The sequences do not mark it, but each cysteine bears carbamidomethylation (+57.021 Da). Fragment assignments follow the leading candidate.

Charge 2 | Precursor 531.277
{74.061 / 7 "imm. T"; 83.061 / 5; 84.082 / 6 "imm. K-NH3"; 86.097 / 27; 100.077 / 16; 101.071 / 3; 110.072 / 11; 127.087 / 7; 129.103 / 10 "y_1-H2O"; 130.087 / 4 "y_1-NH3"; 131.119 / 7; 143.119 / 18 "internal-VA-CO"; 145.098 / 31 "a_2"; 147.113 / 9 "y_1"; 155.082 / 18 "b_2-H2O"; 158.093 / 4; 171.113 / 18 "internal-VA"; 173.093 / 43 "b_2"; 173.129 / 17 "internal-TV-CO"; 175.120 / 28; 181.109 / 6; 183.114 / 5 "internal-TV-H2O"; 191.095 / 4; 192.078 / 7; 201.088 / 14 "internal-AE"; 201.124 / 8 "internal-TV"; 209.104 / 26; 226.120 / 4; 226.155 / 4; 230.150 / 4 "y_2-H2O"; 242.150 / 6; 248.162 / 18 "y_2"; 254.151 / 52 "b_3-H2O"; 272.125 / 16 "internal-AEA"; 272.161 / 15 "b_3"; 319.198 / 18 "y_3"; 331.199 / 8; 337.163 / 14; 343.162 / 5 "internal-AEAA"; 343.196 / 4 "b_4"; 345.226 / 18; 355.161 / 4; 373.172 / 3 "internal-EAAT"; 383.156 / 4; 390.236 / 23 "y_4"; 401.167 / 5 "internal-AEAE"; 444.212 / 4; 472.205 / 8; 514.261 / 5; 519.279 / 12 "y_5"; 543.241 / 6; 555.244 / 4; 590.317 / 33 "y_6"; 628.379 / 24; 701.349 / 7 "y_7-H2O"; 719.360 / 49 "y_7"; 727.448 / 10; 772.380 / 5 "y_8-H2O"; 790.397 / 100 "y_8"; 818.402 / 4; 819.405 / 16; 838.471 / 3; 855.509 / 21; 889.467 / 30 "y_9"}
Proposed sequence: ATVAEAEAATK, probability 0.99
Mods: none | Elemental formula: C44H76N12O18 | Intensity explained: 65% | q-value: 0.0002 | From protein: Large ribosomal subunit protein bL17 (rplQ, A0ABY3Z470) | Residues whose order the peaks leave open: A1-T2

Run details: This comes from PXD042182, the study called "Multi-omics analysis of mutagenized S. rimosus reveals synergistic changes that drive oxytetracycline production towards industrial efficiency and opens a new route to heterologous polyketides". Material from Streptomyces rimosus subsp. rimosus was analysed. The protease used was trypsin. Instrument | Q Exactive HF. Note that fragments of known charge are reported as if singly charged.